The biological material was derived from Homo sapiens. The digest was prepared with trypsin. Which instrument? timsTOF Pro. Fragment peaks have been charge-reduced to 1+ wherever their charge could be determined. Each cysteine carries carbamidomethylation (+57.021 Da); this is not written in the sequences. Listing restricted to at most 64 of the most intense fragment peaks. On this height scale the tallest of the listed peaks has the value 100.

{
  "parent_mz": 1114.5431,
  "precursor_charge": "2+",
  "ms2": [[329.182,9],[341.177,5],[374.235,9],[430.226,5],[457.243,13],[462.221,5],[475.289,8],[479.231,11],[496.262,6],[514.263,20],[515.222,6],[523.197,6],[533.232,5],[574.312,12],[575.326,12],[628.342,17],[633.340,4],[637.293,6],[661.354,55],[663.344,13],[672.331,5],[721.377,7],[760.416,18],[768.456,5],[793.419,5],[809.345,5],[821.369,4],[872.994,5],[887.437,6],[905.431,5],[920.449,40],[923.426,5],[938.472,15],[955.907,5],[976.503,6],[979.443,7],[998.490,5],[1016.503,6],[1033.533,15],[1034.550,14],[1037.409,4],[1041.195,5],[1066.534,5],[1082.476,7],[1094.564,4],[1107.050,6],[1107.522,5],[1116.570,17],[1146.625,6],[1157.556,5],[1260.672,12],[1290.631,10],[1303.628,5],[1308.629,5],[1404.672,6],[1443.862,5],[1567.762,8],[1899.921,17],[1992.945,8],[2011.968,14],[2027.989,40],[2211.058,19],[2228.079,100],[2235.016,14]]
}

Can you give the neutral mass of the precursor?
2227.072 Da, calculated as (m/z − 1.00728) × 2.

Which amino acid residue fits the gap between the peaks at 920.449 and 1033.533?
Observed difference: 113.084. Matching residue: leucine or isoleucine (L/I). Residue mass: 113.084.

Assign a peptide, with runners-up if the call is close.
SIQQGFCFNILCVGETGIGK
Probability correct: 99%
Close rivals: nothing close

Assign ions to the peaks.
{"y4": 374.235, "y5": 475.289, "y7": 661.354, "y8": 760.416, "y9": 920.449, "y10": 1033.533, "y11": 1146.625, "y12": 1260.672, "y17": 1899.921, "y18": 2027.989, "b3": 329.182, "b4": 457.243, "b5": 514.263, "b7": 821.369, "b9": 1082.476, "b11": 1308.629, "b13": 1567.762, "y10-NH3": 1016.503, "b11-H2O": 1290.631, "prec": 2228.079}

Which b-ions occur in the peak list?
b3, b4, b5, b7, b9, b11 and b13.